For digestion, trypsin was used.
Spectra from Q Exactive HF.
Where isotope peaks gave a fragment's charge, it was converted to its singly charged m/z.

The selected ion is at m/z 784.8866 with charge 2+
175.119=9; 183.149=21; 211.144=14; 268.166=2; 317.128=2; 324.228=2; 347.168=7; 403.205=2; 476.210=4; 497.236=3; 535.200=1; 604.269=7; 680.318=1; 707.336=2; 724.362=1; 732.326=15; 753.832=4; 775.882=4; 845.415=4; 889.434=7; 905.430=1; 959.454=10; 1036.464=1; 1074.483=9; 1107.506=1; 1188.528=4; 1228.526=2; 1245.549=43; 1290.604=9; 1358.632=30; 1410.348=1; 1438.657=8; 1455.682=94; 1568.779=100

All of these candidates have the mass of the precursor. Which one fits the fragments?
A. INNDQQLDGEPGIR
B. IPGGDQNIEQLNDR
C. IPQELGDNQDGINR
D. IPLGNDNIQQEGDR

Result: D, IPLGNDNIQQEGDR. b and y ions matched in the spectrum: 2 for A, 5 for B, 4 for C and 15 for D.

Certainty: 99%
Marked peaks: y1 175.119; a2 183.149; b2 211.144; int(PLG) 268.166; b3 324.228; y3 347.168; y4 476.210; int(PLGND) 497.236; y5 604.269; b7-17 707.336; b7 724.362; y6 732.326; p-18^2 775.882; y7 845.415; y8 959.454; y9 1074.483; y10 1188.528; y11-17 1228.526; y11 1245.549; y12 1358.632; y13-17 1438.657; y13 1455.682